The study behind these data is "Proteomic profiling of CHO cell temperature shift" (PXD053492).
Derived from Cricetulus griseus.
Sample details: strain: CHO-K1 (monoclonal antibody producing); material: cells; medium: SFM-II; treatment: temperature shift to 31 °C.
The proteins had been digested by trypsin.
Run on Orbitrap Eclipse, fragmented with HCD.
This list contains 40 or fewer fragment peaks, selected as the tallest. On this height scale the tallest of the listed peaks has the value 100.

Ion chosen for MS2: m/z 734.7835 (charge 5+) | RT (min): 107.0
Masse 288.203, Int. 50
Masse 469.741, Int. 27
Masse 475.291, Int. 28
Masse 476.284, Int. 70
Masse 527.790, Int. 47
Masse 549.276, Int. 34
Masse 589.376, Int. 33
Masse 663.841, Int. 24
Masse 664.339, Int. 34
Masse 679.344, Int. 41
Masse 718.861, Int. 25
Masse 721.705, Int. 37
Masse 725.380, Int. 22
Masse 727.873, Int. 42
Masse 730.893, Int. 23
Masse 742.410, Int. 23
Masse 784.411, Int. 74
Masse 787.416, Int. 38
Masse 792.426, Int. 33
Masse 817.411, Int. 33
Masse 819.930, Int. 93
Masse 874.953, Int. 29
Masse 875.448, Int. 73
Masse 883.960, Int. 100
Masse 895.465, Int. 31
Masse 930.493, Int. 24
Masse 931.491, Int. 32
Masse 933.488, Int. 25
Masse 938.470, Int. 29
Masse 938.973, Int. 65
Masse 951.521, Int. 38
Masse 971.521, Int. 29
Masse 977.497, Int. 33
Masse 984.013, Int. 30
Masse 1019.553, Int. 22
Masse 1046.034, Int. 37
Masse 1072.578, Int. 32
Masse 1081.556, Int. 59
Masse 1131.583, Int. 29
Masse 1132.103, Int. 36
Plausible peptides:
1. QSKPVTTPEEIAQVATISANGDKDIGNIISDAMKK: 0.90
Mods: none
Monoisotopic mass: 3668.8931 Da
Error: -3.3 ppm
Intensity explained: 23%
Annotation:
  549.276 b(10)++
  679.344 y(6)+
  725.380 b(7)-NH3+
  742.410 b(7)+
  792.426 y(7)+
  895.465 y(17)++
  938.973 y(18)++
  1019.553 y(9)+
  1046.034 y(20)++
  1081.556 y(21)++